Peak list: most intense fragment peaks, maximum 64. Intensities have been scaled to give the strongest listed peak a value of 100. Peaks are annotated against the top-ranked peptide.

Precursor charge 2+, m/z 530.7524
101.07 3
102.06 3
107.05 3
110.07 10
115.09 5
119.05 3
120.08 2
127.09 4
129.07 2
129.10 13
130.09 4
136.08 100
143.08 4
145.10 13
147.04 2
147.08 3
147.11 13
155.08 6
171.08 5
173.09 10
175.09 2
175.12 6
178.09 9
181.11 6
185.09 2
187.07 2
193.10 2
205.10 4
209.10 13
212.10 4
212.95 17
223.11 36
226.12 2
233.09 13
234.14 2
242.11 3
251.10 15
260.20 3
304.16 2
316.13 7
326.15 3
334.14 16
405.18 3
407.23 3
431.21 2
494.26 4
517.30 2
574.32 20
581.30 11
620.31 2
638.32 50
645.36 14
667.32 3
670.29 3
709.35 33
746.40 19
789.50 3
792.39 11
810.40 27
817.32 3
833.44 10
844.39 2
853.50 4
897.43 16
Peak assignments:
  147.11 y1 +K
  260.20 y2 +L
  407.23 y3 +M(+15.99)
  494.26 y4 +S
  581.30 y5 +S
  638.32 y6 +G
  709.35 y7 +A
  810.40 y8 +T
  897.43 y9 +S
  251.10 b2 +YS
  129.10 y1-H2O
  130.09 y1-NH3
  517.30 y5-CH4SO
  574.32 y6-CH4SO
  620.31 y6-H2O
  645.36 y7-CH4SO
  746.40 y8-CH4SO
  792.39 y8-H2O
  833.44 y9-CH4SO
  233.09 b2-H2O
  334.14 b3-H2O
  405.18 b4-H2O
  223.11 a2
  101.07 int. AG-CO
  129.07 int. AG
  145.10 int. TA-CO
  155.08 int. TA-H2O
  173.09 int. TA
  136.08 Y immonium
Candidate peptides:
#1 YSTAGSSM(+15.99)LK - very strong
Chemical formula: C44H73N11O17S
Mass error: -0.4 ppm
Matched intensity: 76%
Cleavages seen: 9 of 9
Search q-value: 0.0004
Neutral mass: 1059.490 Da
Order not fixed by the main ion series: none

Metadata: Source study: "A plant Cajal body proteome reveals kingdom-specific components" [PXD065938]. Source organism: Nicotiana benthamiana. Enzyme: trypsin. Fragment peaks have been charge-reduced to 1+ wherever their charge could be determined.